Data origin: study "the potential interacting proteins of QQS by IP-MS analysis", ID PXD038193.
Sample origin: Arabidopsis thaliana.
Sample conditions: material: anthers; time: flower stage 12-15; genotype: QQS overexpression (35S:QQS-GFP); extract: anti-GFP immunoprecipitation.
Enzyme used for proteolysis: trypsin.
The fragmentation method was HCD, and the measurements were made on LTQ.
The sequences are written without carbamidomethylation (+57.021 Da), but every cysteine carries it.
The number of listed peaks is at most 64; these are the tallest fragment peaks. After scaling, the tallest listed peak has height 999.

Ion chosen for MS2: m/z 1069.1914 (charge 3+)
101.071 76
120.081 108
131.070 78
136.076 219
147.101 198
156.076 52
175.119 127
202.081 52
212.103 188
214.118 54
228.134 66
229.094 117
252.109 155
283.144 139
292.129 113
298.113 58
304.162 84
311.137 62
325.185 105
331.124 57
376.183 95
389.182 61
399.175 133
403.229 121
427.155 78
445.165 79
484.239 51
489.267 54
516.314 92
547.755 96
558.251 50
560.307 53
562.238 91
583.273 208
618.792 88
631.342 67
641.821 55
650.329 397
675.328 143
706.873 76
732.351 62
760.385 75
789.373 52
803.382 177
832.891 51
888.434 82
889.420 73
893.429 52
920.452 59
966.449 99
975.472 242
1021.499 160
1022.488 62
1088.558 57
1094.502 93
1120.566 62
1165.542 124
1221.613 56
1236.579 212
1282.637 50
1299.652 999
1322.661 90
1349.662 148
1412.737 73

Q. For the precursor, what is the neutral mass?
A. Computed: 3204.552 Da. Method: (m/z − 1.00728) × 3.

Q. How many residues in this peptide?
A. 28 residues long.

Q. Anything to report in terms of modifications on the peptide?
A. None.

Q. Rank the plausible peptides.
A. NHFYLGAYQAAINNSEIPNLSQEDIVER
Confidence: 99%

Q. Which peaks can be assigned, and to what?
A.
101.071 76 immonium Q
120.081 108 immonium F
131.070 78 none
136.076 219 immonium Y
147.101 198 none
156.076 52 none
175.119 127 y1+
202.081 52 int(NS)
212.103 188 int(PN)
214.118 54 none
228.134 66 int(IN)
229.094 117 int(NN)
252.109 155 b2+
283.144 139 int(FY-CO)
292.129 113 int(YQ)
298.113 58 none
304.162 84 y2+
311.137 62 int(FY)
325.185 105 int(IPN)
331.124 57 int(NSE)
376.183 95 none
389.182 61 none
399.175 133 b3+
403.229 121 y3+
427.155 78 none
445.165 79 int(NNSE)
484.239 51 none
489.267 54 none
516.314 92 y4+
547.755 96 b9++
558.251 50 none
560.307 53 none
562.238 91 b4+
583.273 208 b10++
618.792 88 b11++
631.342 67 y5+
641.821 55 y11-NH3++
650.329 397 y11++
675.328 143 b5+
706.873 76 y12++
732.351 62 b6+
760.385 75 y6+
789.373 52 b14++
803.382 177 b7+
832.891 51 b15++
888.434 82 y7+
889.420 73 none
893.429 52 none
920.452 59 none
966.449 99 b8+
975.472 242 y8+
1021.499 160 none
1022.488 62 none
1088.558 57 y9+
1094.502 93 b9+
1120.566 62 y20++
1165.542 124 b10+
1221.613 56 none
1236.579 212 b11+
1282.637 50 y11-NH3+
1299.652 999 y11+
1322.661 90 y24++
1349.662 148 b12+
1412.737 73 y12+

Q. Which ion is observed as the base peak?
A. The ion y11+ gives the peak at m/z 1299.652; it corresponds to the last 11 residues (PNLSQEDIVER), charge 1+.